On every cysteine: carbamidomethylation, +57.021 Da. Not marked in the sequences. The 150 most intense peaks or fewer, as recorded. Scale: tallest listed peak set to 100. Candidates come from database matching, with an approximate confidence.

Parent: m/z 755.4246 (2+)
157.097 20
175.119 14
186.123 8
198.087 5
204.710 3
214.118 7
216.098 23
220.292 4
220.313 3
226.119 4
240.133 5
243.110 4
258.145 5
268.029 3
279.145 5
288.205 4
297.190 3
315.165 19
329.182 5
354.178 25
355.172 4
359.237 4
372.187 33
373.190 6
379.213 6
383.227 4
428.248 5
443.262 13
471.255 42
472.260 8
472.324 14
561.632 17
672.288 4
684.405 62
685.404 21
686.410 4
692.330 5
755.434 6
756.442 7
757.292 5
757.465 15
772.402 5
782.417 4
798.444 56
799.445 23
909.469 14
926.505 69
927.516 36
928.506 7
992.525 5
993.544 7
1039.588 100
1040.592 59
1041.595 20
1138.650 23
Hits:
1) [Carbamyl]-ITNVLQNPDLALR: 99%
PTMs: carbamylation on the N-terminus; Elemental formula: C65H112N20O21; Matched intensity: 85%; From protein: Clathrin heavy chain 1 (CLTC, Q00610); Measured neutral mass: 1508.835 Da
Ion assignments: 157.097 b1, 175.119 y1, 186.123 internal-NV-CO, 198.087 internal-TN-H2O, 214.118 internal-NV, 216.098 internal-TN, 240.133 b2-H2O, 243.110 internal-QN, 258.145 b2, 288.205 y2, 315.165 internal-TNV, 354.178 b3-H2O, 359.237 y3, 372.187 b3, 373.190 b3 isotope, 428.248 internal-TNVL, 443.262 a4, 471.255 b4, 472.260 b4 isotope, 472.324 y4, 684.405 y6, 685.404 y6 isotope, 686.410 y6 2nd isotope, 798.444 y7, 799.445 y7 isotope, 909.469 y8-NH3, 926.505 y8, 927.516 y8 isotope, 1039.588 y9, 1040.592 y9 isotope, 1041.595 y9 2nd isotope, 1138.650 y10

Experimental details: The sample comes from Homo sapiens. Sample conditions: strain: NB4; material: cells; medium: RPMI-1640; method: label-free nanoLC-MS/MS, Q Exactive, Top10 HCD. Spectra were acquired by HCD fragmentation.